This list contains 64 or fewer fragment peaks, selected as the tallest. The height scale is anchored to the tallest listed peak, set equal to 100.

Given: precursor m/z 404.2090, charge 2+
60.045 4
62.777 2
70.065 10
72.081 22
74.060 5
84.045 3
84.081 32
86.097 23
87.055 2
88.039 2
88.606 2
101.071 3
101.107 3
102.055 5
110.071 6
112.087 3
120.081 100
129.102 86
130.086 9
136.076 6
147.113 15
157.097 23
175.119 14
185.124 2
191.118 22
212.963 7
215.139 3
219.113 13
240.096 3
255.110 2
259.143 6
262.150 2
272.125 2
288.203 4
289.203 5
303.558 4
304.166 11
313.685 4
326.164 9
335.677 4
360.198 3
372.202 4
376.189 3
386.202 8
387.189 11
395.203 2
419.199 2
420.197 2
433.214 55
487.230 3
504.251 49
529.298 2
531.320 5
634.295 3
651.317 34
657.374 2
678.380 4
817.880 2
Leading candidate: GVFAGNSR [0.99]
PTMs: none | Intensity explained: 68% | Cleavages seen: 6 of 7 | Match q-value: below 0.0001 | Taxon: Bos taurus
Explained peaks: 60.045: Imm-S; 72.081: Imm-V; 87.055: Imm-N; 112.087: Imm-R-NH3; 120.081: Imm-F; 129.102: a2; 157.097: b2; 175.119: y1; 191.118: internal FA-CO; 219.113: internal FA; 262.150: y2; 304.166: b3; 326.164: y6(2+); 376.189: y3; 395.203: precursor-H2O(2+); 433.214: y4; 487.230: y5-NH3; 504.251: y5; 634.295: y6-NH3; 651.317: y6

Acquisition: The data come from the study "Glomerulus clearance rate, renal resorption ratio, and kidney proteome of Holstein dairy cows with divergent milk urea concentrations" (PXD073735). The sample material stems from Bos taurus. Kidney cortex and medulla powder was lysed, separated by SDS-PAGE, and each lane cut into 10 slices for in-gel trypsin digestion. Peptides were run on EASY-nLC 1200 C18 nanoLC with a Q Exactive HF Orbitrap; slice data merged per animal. Proteins were subjected to digestion with trypsin. Instrument used: Q Exactive HF.